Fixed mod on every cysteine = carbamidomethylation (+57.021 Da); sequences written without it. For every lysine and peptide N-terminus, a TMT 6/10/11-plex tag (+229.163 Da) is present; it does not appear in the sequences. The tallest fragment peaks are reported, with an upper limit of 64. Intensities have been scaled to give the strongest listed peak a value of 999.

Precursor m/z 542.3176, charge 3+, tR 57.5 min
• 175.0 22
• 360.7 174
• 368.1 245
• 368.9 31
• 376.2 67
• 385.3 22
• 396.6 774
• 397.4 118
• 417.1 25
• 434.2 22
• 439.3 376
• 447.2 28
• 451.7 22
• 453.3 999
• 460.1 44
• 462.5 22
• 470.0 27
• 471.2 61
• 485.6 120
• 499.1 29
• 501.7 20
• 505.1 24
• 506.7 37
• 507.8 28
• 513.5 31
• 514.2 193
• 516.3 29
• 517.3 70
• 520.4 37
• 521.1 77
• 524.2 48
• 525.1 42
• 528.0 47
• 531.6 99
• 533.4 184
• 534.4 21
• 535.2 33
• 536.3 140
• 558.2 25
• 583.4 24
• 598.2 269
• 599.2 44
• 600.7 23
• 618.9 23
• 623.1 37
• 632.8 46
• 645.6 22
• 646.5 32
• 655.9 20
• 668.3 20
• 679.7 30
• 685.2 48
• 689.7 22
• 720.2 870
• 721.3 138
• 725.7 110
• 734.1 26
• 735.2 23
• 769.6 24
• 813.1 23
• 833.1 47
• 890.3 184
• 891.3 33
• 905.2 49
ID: VGLVHGLPYVADR
P(correct): 99%
Modifications: only the fixed ones
Theoretical neutral mass: 1623.9300 Da
Explained intensity: 67%
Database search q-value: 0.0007
Species: Mus musculus
Neutral mass: 1623.931 Da
Residues whose order the peaks leave open: V1-L3, A11-D12
Marked peaks:
• 175.0 22 y1
• 360.7 174 y6++
• 368.1 245 b2-H2O or b5++
• 368.9 31 ?
• 376.2 67 ?
• 385.3 22 ?
• 396.6 774 b6++
• 397.4 118 ?
• 417.1 25 y7++
• 434.2 22 ?
• 439.3 376 ?
• 447.2 28 ?
• 451.7 22 ?
• 453.3 999 b7++
• 460.1 44 y4
• 462.5 22 ?
• 470.0 27 ?
• 471.2 61 a3
• 485.6 120 ?
• 499.1 29 b3
• 501.7 20 ?
• 505.1 24 ?
• 506.7 37 ?
• 507.8 28 ?
• 513.5 31 ?
• 514.2 193 y9++
• 516.3 29 ?
• 517.3 70 ?
• 520.4 37 ?
• 521.1 77 ?
• 524.2 48 ?
• 525.1 42 ?
• 528.0 47 ?
• 531.6 99 ?
• 533.4 184 ?
• 534.4 21 ?
• 535.2 33 ?
• 536.3 140 p-H2O+++
• 558.2 25 ?
• 583.4 24 ?
• 598.2 269 b4
• 599.2 44 b4 isotope
• 600.7 23 ?
• 618.9 23 ?
• 623.1 37 y5
• 632.8 46 b10++
• 645.6 22 ?
• 646.5 32 ?
• 655.9 20 ?
• 668.3 20 ?
• 679.7 30 ?
• 685.2 48 ?
• 689.7 22 ?
• 720.2 870 y6
• 721.3 138 y6 isotope
• 725.7 110 b12++
• 734.1 26 ?
• 735.2 23 ?
• 769.6 24 ?
• 813.1 23 ?
• 833.1 47 ?
• 890.3 184 y8
• 891.3 33 y8 isotope
• 905.2 49 ?

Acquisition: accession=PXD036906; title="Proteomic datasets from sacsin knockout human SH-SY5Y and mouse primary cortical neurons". The sample was taken from Mus musculus. Digestion: trypsin. Dissociation method: CID. The fragment scans are low resolution (about ±0.5 m/z).